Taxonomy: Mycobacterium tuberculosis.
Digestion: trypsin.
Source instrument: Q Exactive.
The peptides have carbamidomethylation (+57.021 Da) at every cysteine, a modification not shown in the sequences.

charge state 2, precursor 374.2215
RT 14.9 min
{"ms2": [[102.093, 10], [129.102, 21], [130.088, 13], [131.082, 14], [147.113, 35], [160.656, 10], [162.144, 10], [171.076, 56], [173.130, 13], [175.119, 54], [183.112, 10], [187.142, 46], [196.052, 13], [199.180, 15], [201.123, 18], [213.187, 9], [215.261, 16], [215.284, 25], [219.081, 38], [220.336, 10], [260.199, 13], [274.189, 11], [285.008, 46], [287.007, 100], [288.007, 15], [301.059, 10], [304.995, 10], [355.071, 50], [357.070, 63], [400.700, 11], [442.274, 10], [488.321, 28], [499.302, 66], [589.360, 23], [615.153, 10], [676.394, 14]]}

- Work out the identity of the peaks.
  - 175.119: y1 +R
- 274.189: y2 +V
- 488.321: y4 +LT
- 589.360: y5 +T
- 676.394: y6 +S
- 131.082: a2

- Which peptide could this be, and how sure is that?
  {"ASTLTVR": "98%"}

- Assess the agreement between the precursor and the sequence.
  By calculation the m/z is 374.2216, which means an error of -0.3 ppm.

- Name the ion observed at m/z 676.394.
  The peak at m/z 676.394 is y6: the last 6 residues (STLTVR), charge 1+.

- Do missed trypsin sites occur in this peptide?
  There are none.

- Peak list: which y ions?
  y1, y2, y4, y5 and y6.